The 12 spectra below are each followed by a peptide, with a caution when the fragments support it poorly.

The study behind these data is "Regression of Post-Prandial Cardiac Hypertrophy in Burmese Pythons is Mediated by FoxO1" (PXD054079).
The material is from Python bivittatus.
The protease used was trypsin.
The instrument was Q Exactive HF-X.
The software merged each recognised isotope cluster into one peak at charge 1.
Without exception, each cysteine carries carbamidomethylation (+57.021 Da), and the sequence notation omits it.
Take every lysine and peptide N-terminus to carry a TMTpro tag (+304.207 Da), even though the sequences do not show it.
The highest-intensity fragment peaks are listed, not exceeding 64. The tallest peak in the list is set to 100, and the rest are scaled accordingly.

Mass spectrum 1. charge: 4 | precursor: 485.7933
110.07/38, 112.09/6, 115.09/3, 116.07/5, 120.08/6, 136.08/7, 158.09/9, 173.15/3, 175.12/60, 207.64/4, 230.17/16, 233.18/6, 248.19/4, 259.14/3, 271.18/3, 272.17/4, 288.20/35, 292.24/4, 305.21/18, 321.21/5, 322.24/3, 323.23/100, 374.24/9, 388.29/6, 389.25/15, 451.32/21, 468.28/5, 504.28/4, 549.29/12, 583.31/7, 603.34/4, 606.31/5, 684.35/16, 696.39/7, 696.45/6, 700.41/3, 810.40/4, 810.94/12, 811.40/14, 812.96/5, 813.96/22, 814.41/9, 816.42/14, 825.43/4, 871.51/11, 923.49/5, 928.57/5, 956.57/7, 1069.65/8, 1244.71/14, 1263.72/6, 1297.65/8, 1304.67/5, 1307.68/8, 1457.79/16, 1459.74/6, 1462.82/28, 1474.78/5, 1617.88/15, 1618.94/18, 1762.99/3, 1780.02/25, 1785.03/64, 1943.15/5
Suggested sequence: no reliable match

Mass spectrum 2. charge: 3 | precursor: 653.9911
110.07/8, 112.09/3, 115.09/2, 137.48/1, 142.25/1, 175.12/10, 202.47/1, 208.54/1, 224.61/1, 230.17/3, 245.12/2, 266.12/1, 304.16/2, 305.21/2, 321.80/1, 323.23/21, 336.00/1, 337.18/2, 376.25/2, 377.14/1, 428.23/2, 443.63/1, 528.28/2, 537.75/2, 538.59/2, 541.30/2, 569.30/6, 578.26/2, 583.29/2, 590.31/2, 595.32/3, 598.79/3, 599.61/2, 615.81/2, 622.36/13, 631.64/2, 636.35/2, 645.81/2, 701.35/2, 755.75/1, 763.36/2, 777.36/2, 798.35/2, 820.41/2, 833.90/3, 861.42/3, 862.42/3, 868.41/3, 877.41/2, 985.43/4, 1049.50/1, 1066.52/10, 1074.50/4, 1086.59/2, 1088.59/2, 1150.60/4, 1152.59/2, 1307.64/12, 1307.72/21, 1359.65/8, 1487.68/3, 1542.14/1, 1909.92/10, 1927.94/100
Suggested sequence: unidentified

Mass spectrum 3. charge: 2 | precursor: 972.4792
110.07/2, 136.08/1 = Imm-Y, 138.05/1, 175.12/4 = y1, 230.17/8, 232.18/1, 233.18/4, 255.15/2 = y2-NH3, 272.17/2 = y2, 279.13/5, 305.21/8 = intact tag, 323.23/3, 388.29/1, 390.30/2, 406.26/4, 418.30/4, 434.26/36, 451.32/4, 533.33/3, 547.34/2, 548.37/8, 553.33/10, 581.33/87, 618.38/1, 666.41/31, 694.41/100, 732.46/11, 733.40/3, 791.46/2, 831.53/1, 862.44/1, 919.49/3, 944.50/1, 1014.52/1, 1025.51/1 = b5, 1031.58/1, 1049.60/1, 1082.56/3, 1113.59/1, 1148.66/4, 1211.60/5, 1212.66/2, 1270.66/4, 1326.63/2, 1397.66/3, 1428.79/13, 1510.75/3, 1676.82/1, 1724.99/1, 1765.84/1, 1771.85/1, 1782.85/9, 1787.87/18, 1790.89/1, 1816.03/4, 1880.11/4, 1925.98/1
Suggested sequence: YEIEWVTESACPR
Assignment confidence: 0.45

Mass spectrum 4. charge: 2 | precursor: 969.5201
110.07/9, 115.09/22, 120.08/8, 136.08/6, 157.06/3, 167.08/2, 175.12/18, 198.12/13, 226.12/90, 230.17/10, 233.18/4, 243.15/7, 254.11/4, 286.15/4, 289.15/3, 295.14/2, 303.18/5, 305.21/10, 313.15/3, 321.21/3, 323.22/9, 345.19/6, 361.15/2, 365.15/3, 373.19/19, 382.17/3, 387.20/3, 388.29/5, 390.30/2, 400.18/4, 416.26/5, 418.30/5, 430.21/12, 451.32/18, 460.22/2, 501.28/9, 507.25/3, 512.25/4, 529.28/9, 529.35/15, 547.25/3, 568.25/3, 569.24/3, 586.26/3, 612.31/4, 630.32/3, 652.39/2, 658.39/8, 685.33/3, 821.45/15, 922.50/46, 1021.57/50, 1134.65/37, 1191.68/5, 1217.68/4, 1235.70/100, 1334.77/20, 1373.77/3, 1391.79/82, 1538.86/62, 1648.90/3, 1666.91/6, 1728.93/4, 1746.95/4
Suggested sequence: no confident match

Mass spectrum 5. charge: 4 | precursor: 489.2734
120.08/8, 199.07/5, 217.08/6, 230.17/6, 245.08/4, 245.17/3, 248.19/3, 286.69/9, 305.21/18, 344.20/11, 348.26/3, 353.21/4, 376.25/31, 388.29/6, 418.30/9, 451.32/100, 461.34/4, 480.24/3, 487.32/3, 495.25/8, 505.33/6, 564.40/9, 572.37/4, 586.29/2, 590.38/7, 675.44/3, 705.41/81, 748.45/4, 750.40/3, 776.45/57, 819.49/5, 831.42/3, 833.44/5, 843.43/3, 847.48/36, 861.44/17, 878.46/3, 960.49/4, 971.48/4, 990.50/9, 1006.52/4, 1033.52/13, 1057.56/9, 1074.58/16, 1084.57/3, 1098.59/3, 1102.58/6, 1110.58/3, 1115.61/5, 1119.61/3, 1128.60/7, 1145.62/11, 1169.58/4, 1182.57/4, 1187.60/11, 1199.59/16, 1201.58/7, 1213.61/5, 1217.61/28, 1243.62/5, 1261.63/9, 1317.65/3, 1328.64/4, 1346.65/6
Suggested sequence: not identified

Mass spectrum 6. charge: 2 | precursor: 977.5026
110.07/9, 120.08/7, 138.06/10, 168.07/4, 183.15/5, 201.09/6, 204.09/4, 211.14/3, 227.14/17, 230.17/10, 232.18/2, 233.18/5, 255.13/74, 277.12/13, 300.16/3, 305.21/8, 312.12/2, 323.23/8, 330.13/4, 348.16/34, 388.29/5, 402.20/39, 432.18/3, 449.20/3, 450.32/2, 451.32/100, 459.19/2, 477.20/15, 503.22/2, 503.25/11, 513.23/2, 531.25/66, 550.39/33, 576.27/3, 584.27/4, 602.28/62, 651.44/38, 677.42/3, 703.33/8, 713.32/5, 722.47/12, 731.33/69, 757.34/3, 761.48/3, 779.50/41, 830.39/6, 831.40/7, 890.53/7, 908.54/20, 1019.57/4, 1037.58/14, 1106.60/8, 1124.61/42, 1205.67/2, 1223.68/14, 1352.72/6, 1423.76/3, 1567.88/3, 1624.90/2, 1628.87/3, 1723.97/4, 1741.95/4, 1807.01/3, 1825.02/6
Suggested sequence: none found

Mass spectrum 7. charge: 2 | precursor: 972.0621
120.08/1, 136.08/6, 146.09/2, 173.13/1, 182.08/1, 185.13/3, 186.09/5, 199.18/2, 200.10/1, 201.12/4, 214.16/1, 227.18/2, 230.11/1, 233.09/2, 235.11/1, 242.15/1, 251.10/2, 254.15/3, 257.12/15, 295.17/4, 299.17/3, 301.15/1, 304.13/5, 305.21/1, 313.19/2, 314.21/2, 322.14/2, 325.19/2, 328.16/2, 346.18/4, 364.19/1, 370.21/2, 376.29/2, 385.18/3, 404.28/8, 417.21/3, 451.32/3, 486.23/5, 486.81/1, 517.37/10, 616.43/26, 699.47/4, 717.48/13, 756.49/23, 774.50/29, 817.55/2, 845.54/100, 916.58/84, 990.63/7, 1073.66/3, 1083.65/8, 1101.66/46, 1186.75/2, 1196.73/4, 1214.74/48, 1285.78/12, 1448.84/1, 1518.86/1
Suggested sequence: none found

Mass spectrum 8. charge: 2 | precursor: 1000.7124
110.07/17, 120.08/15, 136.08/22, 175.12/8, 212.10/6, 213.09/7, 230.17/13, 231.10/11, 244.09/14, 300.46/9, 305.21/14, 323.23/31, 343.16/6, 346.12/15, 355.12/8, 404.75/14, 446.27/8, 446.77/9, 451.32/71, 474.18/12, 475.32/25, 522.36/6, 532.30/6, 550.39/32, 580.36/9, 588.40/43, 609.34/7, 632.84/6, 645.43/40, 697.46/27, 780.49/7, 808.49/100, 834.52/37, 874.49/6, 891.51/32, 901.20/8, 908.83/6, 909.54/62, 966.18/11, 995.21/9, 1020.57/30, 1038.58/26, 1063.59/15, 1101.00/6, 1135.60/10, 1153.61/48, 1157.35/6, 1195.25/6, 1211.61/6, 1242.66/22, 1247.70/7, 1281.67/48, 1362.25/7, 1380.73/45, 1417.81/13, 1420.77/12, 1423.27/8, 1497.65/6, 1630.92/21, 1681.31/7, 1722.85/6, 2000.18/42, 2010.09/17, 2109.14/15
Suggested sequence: unknown

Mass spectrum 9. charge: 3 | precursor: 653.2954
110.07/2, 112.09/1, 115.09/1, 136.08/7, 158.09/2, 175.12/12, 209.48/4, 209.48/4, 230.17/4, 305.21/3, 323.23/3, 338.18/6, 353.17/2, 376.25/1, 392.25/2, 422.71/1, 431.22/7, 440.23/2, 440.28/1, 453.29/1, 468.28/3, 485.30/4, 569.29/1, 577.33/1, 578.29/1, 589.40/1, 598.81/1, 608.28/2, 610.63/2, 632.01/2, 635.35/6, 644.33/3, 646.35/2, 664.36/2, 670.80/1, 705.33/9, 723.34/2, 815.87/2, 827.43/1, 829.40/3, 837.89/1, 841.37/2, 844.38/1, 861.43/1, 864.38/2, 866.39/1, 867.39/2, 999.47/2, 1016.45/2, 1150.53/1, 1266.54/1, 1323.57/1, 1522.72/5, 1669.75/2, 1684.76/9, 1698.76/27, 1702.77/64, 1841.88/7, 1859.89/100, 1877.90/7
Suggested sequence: none found

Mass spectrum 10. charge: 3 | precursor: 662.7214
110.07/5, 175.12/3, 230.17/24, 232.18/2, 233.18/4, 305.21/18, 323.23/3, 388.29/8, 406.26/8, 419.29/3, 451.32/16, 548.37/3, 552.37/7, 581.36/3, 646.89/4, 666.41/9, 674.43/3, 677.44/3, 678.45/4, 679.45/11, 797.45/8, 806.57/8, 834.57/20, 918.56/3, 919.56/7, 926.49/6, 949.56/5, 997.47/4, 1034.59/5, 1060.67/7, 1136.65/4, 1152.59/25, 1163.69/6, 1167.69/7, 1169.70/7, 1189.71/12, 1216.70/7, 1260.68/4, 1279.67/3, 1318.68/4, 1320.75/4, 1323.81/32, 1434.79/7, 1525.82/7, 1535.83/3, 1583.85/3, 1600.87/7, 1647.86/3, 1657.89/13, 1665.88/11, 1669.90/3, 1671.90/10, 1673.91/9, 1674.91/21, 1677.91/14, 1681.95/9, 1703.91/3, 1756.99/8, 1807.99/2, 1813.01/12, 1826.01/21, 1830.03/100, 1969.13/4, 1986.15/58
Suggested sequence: no reliable match

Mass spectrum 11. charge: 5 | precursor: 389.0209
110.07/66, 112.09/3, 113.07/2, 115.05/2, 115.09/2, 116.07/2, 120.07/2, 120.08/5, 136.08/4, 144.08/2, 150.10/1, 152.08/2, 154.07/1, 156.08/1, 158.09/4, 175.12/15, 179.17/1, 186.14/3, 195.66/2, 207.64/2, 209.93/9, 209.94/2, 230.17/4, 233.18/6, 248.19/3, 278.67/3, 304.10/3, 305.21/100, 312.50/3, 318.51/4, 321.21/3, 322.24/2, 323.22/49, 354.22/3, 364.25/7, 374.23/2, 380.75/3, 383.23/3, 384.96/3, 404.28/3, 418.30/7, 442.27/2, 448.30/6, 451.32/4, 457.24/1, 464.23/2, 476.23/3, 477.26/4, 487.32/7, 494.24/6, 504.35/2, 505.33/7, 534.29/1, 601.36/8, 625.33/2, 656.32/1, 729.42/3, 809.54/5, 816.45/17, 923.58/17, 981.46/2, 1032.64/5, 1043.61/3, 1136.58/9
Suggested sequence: no confident match

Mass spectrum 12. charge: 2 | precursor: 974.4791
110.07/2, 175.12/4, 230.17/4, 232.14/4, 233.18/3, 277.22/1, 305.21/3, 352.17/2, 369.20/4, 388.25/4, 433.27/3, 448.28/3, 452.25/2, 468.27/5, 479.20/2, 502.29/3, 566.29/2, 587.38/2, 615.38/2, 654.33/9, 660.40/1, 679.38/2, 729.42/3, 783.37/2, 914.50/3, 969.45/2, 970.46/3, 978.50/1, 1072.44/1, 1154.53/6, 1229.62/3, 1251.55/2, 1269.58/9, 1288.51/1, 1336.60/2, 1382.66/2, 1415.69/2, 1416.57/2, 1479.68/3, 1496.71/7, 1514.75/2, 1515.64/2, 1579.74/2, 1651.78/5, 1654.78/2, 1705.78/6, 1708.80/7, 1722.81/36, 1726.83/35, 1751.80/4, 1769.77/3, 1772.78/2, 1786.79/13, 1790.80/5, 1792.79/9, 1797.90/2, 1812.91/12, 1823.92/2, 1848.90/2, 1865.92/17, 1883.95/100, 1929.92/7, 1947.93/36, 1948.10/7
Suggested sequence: not identified